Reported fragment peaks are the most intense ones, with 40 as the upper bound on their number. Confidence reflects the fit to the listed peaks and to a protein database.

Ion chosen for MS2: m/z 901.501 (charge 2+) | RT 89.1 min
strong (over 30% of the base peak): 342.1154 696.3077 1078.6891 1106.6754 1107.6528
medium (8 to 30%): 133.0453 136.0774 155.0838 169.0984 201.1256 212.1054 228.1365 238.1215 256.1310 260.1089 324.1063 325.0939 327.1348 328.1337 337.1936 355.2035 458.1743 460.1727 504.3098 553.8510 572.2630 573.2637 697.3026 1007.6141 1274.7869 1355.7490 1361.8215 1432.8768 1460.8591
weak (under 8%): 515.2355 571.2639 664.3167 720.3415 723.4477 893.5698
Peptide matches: {"RPLVASVGLNVPASVC[+57.0215]Y": "85%", "anything else": "15%"}
Elemental formula: C80H132N22O23S
Theoretical neutral mass: 1800.9556 Da
Intensity explained: 67%
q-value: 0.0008
Precursor neutral mass: 1800.987 Da
Stretches of unproven order: R1-V7, G8-L9, P12-A13, C16-Y17
Explained peaks: 342.1154 (y(2)), 696.3077 (y(6)), 723.4477 (b(7)), 893.5698 (b(9)), 1007.6141 (b(10)), 504.3098 (b(10)(2+)), 1106.6754 (b(11)), 553.8510 (b(11)(2+)), 1274.7869 (b(13)), 1361.8215 (b(14)), 1460.8591 (b(15)), 324.1063 (y(2)-H2O), 1078.6891 (a(11)), 1432.8768 (a(15)), 238.1215 (internal PAS-H2O), 256.1310 (internal PAS), 355.2035 (internal VPAS), 515.2355 (internal PASVC[+57.0215]), 133.0453 (C(cam) immonium), 136.0774 (Y immonium)

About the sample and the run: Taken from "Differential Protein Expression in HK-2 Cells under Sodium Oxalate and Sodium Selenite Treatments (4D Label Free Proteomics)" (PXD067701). The biological source of the sample is Homo sapiens. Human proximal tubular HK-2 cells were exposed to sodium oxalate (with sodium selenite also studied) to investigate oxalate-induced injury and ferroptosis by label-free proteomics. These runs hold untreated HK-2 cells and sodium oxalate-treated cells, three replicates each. Experimental condition: strain: HK-2; material: cells; treatment: sodium oxalate. Enzyme used for proteolysis: trypsin. Run on Q Exactive, fragmented with HCD.